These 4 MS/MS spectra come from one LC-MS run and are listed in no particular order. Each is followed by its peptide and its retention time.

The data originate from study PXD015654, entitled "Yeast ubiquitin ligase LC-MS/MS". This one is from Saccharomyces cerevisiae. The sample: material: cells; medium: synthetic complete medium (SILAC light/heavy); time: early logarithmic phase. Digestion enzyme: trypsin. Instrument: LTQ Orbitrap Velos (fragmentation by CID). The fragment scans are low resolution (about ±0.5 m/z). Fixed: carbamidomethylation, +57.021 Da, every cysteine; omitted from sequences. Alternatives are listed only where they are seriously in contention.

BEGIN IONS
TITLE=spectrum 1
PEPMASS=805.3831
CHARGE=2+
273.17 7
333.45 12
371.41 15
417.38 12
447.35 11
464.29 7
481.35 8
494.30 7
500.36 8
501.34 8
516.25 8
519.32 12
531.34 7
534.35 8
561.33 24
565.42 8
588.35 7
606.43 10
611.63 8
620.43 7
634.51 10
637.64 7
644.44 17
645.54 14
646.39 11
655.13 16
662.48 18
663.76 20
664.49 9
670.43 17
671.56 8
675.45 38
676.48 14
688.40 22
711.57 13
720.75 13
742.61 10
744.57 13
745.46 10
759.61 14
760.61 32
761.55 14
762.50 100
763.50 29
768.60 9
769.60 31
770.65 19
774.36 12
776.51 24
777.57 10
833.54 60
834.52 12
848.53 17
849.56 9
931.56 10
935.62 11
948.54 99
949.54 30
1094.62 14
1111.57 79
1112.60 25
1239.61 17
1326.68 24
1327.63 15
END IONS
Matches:
1. GLISQYDASNNNSAR	99%
Identified fragments:
  333.45 y_3+
  371.41 b_4+
  417.38 y_8++
  447.35 y_4+
  481.35 b_5-H2O+
  561.33 y_5+
  611.63 y_11-H2O++
  620.43 y_11++
  634.51 a_6+
  644.44 b_6-H2O+
  662.48 b_6+
  675.45 y_6+
  676.48 y_6+ isotope
  762.50 y_7+
  763.50 y_7+ isotope
  833.54 y_8+
  834.52 y_8+ isotope
  848.53 b_8+
  849.56 b_8+ isotope
  935.62 b_9+
  948.54 y_9+
  949.54 y_9+ isotope
  1111.57 y_10+
  1112.60 y_10+ isotope
  1239.61 y_11+
  1326.68 y_12+
  1327.63 y_12+ isotope
tR = 30.7 min

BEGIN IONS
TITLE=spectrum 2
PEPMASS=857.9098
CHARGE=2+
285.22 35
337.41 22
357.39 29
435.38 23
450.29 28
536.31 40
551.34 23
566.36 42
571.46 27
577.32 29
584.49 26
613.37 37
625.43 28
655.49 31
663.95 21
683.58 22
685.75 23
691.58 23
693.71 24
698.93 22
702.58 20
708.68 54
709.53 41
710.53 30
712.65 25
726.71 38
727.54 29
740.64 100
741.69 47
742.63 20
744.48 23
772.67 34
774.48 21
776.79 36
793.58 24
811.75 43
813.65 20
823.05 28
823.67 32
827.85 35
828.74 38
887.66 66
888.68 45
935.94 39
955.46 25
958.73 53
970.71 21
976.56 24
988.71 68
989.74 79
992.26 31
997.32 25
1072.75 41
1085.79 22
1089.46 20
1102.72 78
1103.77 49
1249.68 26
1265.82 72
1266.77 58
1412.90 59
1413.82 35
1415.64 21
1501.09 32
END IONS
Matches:
1. NTSFYNTFGFFLEK	99%
Identified fragments:
  285.22 b_3-H2O+
  435.38 y_7-H2O++
  450.29 b_4+
  613.37 b_5+
  683.58 y_5+
  740.64 y_6+
  741.69 y_6+ isotope
  887.66 y_7+
  888.68 y_7+ isotope
  970.71 y_8-H2O+
  988.71 y_8+
  1085.79 y_9-NH3+
  1102.72 y_9+
  1103.77 y_9+ isotope
  1265.82 y_10+
  1266.77 y_10+ isotope
  1412.90 y_11+
  1413.82 y_11+ isotope
tR = 54.8 min

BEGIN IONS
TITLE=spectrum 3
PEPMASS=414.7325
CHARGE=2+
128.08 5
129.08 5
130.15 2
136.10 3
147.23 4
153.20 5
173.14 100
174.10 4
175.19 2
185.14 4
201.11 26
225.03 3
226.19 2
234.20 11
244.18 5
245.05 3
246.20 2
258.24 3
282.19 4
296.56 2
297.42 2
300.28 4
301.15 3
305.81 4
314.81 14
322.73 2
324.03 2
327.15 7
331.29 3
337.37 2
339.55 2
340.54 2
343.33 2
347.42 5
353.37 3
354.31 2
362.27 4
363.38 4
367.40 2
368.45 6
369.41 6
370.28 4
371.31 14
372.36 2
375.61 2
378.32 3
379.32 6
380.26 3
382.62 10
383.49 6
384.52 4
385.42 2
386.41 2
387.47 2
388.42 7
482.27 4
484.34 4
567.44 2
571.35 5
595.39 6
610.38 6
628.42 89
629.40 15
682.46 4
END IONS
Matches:
1. SLGSHISK	99%
Identified fragments:
  147.23 y_1+
  173.14 a_2+
  201.11 b_2+
  234.20 y_2+
  258.24 b_3+
  314.81 y_6++
  327.15 b_4-H2O+
  347.42 y_3+
  371.31 y_7++
  482.27 b_5+
  484.34 y_4+
  571.35 y_5+
  595.39 b_6+
  610.38 y_6-H2O+
  628.42 y_6+
  629.40 y_6+ isotope
  682.46 b_7+
tR = 9.6 min

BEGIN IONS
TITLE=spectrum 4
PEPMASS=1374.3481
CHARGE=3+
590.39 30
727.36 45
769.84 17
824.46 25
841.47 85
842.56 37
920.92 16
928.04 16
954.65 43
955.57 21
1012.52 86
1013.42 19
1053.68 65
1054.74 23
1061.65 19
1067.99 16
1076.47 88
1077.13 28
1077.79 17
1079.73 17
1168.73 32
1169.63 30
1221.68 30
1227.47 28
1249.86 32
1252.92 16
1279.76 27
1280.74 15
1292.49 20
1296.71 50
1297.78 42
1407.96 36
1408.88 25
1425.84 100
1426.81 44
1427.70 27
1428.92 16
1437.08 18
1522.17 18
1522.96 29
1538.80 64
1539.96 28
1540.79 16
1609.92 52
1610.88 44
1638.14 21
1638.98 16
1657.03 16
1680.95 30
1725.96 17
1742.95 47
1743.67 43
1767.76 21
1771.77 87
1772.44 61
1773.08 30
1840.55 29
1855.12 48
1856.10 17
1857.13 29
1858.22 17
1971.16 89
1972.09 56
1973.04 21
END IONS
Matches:
1. TELVHGPITMGLGSTTFLDGAPASSAAIEQDVINHAQESR	99%
Identified fragments:
  590.39 y_5+
  727.36 y_6+
  824.46 y_7-NH3+
  841.47 y_7+
  842.56 y_7+ isotope
  928.04 y_17++
  954.65 y_8+
  955.57 y_8+ isotope
  1053.68 y_9+
  1054.74 y_9+ isotope
  1061.65 b_10-H2O+
  1076.47 y_21++
  1079.73 b_10+
  1168.73 y_10+
  1249.86 b_12+
  1279.76 y_11-NH3+
  1280.74 y_11-NH3+ isotope
  1292.49 b_27++
  1296.71 y_11+
  1297.78 y_11+ isotope
  1425.84 y_12+
  1426.81 y_12+ isotope
  1437.08 y_28++
  1522.17 y_30++
  1538.80 y_13+
  1539.96 y_13+ isotope
  1609.92 y_14+
  1610.88 y_14+ isotope
  1638.14 y_32++
  1680.95 y_15+
  1725.96 b_17-NH3+
  1742.95 y_34++ or b_17+
  1771.77 y_35++
  1855.12 y_17+
  1857.13 b_37-H2O++
  1971.16 b_19+
  1972.09 b_19+ isotope
tR = 51.3 min